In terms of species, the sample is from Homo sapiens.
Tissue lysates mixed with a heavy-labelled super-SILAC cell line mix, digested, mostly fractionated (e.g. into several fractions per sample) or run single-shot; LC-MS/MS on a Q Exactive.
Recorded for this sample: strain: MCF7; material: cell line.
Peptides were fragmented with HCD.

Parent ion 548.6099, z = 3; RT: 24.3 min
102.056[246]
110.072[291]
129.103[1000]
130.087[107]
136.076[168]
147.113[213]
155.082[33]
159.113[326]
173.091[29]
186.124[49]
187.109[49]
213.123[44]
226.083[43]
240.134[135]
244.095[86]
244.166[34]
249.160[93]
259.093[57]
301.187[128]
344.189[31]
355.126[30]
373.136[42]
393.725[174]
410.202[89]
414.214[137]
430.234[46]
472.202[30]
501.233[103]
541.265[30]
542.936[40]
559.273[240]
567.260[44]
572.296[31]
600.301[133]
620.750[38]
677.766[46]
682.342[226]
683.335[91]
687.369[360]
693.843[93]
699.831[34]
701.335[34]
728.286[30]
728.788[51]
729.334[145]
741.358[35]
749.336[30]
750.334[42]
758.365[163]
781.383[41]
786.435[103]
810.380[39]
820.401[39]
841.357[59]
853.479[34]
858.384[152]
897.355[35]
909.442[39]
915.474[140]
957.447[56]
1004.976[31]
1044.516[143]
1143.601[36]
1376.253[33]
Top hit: KENEVEEVKEEGPK
Match confidence: 99%
Formula: C69H114N18O28
Monoisotopic mass: 1642.8050 Da
Precursor mass error: +1.7 ppm
Intensity explained: 66%
Source protein: SERPINE1 mRNA-binding protein 1 (SERBP1, Q8NC51)
Residues: 273-286
Species: Homo sapiens
Order not shown by the fragments: N3-E4
Fragment assignments: y1-H2O+ 129.10; y6+ 687.37; immonium E 102.06; y5+ 559.27; y1+ 147.11; y7++ 393.73; y13++ 758.37; b7+ 858.38; b6+ 729.33; y9+ 1044.52; y8+ 915.47; b2-H2O+ 240.13; b5+ 600.30; y3+ 301.19; y1-NH3+ 130.09; y7+ 786.44; b4+ 501.23; y12++ 693.84; EN internal 244.10; b7-NH3+ 841.36; EE internal 259.09; b8+ 957.45; y4+ 430.23; EN-H2O internal 226.08; ENE internal 373.14; precursor-NH3+++ 542.94; y10+ 1143.60; y2+ 244.17; GP internal 155.08; y10++ 572.30; y6++ 344.19; ENEV internal 472.20; ENE-H2O internal 355.13; y5-H2O+ 541.27